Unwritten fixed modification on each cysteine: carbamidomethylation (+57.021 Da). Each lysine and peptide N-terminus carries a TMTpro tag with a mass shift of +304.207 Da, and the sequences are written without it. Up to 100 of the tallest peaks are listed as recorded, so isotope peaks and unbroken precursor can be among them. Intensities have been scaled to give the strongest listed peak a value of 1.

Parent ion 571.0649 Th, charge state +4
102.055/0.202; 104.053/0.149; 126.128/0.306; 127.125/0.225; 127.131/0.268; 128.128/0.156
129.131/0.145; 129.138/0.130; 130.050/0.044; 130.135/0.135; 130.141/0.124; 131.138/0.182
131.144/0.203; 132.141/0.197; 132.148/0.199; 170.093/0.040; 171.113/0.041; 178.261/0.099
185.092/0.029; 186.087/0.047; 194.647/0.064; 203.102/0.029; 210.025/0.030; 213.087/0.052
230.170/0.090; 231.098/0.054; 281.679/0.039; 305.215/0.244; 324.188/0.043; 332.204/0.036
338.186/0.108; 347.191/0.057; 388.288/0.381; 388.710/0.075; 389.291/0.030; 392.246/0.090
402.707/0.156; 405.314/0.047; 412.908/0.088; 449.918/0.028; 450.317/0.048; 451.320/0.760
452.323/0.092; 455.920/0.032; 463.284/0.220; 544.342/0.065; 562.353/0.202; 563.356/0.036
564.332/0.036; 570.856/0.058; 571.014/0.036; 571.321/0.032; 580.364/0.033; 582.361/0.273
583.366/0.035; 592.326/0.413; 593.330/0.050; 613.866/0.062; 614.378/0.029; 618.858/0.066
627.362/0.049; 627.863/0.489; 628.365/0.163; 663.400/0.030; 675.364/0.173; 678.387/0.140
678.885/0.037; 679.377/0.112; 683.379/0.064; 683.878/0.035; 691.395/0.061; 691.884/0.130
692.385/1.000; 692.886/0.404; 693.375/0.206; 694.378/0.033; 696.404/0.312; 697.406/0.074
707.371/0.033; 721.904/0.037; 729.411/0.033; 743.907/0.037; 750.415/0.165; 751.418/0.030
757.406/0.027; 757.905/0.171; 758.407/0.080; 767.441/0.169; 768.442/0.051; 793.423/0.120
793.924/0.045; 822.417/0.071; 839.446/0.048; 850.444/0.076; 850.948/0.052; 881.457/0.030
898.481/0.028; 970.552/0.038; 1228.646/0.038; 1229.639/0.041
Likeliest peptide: SAETEKEMANMK
How sure: 99%
Modified residues: only the fixed ones | Formula: C78[13C]21H168N18[15N]6O31S2 | Monoisotopic mass: 2280.2275 Da | Explained intensity: 79% | Bonds covered: 11 of 11
Marked peaks: 451.320 [y1]; 582.361 [y2]; 696.404 [y3]; 767.441 [y4]; 898.481 [y5]; 392.246 [b1]; 463.284 [b2]; 592.326 [b3]; 693.375 [b4]; 822.417 [b5]; 627.863 [b6++]; 692.385 [b7++]; 757.905 [b8++]; 793.423 [b9++]; 850.444 [b10++]; 679.377 [y3-NH3]; 750.415 [y4-NH3]; 881.457 [y5-NH3]; 721.904 [y7-NH3++]; 675.364 [b4-H2O]; 618.858 [b6-H2O++]; 683.379 [b7-H2O++]; 564.332 [a3]; 186.087 [internal AN]; 203.102 [internal ET-CO]; 213.087 [internal ET-H2O]; 231.098 [internal ET]; 544.342 [internal EK-H2O]; 562.353 [internal EK]; 663.400 [internal TEK]; 691.395 [internal EKE]; 102.055 [immonium E]; 104.053 [immonium M]; 305.215 [intact tag]; 126.128 [reporter]; 127.125 [reporter]; 127.131 [reporter]; 128.128 [reporter]; 129.131 [reporter]; 129.138 [reporter]; 130.135 [reporter]; 130.141 [reporter]; 131.138 [reporter]; 131.144 [reporter]; 132.141 [reporter]; 132.148 [reporter]; 452.323 [y1 M+1]; 563.356 [internal EK M+1]; 583.366 [y2 M+1]; 593.330 [b3 M+1]; 628.365 [b6++ M+1]; 683.878 [b7-H2O++ M+1]; 692.886 [b7++ M+1]; 694.378 [b4 M+1]; 697.406 [y3 M+1]; 751.418 [y4-NH3 M+1]; 758.407 [b8++ M+1]; 768.442 [y4 M+1]; 793.924 [b9++ M+1]; 850.948 [b10++ M+1]

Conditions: Sample: Mus musculus. Sample conditions: material: heart. For digestion, trypsin was used. Fragmentation: HCD; instrument: Orbitrap Fusion Lumos.